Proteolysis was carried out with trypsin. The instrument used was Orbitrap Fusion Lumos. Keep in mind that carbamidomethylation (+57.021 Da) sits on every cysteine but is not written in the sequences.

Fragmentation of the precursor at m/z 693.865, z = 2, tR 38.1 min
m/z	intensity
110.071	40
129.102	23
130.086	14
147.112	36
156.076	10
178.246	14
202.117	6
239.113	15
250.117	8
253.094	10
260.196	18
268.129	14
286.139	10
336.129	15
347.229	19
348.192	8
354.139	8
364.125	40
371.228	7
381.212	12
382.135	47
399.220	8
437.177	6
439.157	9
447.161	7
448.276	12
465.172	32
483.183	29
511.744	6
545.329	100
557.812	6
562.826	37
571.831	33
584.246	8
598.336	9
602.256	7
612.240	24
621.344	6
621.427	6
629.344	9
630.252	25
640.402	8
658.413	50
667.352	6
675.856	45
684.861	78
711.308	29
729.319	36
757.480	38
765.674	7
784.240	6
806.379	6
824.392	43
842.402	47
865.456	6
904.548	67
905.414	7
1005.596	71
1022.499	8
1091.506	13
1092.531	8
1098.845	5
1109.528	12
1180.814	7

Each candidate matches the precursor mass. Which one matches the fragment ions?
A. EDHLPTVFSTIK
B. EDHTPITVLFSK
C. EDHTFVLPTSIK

Option C. Matches (b and y ions) = 7 for A, 8 for B and 16 for C.

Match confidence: 0.99
Annotated peaks: imm. H = 110.071, y1-H2O = 129.102, y1-NH3 = 130.086, y1 = 147.112, internal HT = 239.113, internal DH = 253.094, y2 = 260.196, internal PTS-H2O = 268.129, internal PTS = 286.139, y3 = 347.229, internal TFV = 348.192, a3 = 354.139, b3-H2O = 364.125, b3 = 382.135, internal LPTS = 399.220, y4 = 448.276, b4-H2O = 465.172, b4 = 483.183, y5 = 545.329, y10-H2O^2+ = 562.826, y10^2+ = 571.831, a5 = 602.256, b5-H2O = 612.240, y11^2+ = 629.344, b5 = 630.252, y6-H2O = 640.402, y6 = 658.413, prec-H2O^2+ = 684.861, b6-H2O = 711.308, b6 = 729.319, y7 = 757.480, b7-H2O = 824.392, b7 = 842.402, y8 = 904.548, y9 = 1005.596, b9-H2O = 1022.499, b10-H2O = 1109.528